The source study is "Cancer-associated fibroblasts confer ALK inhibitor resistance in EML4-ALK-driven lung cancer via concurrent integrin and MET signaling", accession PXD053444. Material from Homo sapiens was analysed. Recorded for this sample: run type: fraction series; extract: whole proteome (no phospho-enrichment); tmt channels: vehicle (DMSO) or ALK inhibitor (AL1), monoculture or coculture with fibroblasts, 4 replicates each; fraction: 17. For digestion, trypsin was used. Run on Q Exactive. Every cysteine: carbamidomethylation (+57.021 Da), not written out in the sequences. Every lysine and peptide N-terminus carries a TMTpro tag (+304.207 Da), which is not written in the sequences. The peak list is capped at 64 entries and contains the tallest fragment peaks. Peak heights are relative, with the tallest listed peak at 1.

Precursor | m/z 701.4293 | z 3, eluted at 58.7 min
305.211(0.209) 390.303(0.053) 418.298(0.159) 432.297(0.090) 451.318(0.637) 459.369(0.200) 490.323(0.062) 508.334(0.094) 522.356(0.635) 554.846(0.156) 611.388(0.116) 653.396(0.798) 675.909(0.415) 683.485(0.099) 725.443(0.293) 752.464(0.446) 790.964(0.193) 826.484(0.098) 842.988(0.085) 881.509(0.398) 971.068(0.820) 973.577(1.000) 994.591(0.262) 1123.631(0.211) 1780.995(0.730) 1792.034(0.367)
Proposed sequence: LKEEIEVMAK (confidence 99%)
Mods: only the fixed ones; Chemical formula: C76[13C]21H167N15[15N]6O26S; Calculated mass: 2101.2638 Da; Error: +1.1 ppm; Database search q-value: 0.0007; Protein's organism: Homo sapiens
Marked peaks: a(1) = 390.303, b(1) = 418.298, y(1) = 451.318, b(3)²⁺ = 490.323, y(2) = 522.356, b(4)²⁺ = 554.846, b(5)²⁺ = 611.388, y(3) = 653.396, b(6)²⁺ = 675.909, b(7)²⁺ = 725.443, y(4) = 752.464, b(8)²⁺ = 790.964, b(9)²⁺ = 826.484, y(9)²⁺ = 842.988, y(5) = 881.509, y(6) = 994.591, y(7) = 1123.631